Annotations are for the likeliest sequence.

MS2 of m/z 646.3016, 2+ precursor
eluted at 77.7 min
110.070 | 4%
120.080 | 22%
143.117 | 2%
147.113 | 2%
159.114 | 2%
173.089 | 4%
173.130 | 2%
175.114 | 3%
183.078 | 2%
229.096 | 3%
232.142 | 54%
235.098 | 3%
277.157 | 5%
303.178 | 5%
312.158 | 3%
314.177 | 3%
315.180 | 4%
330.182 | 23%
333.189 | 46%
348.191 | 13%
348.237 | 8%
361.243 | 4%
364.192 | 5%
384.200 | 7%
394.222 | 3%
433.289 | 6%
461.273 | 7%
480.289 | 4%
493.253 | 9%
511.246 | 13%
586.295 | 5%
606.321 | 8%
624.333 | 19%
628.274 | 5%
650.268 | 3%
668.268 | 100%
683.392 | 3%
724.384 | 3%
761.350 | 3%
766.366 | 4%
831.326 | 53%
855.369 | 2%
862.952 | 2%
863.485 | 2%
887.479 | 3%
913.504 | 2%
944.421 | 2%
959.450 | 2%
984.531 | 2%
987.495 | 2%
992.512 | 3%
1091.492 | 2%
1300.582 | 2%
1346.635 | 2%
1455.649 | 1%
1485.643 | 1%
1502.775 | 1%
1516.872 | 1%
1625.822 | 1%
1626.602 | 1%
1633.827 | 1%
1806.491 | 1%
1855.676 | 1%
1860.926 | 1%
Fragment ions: {"y2": 232.14, "y3": 333.19, "y6": 668.27, "y7": 831.33, "y8": 944.42, "y9": 1091.49, "b3": 348.19, "b4": 461.27, "b5": 624.33, "y3-H2O": 315.18, "y6-H2O": 650.27, "b3-H2O": 330.18, "b5-H2O": 606.32, "a2": 173.13, "internal LY": 277.16, "imm F": 120.08}
Best match: LSFLYPSC[+47.9847]TGR (good)
Elemental formula: C56H86N14O19S
Mass error: -2.2 ppm
Intensity explained: 70%

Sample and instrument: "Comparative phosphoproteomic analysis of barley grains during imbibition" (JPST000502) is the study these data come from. Conditions of this sample: organism: Hordeum vulgare; strain: Golden Promise; material: embryo; extract: phosphopeptide enrichment (HAMMOC, titania). Protein cleavage by trypsin. Spectra from TripleTOF 5600.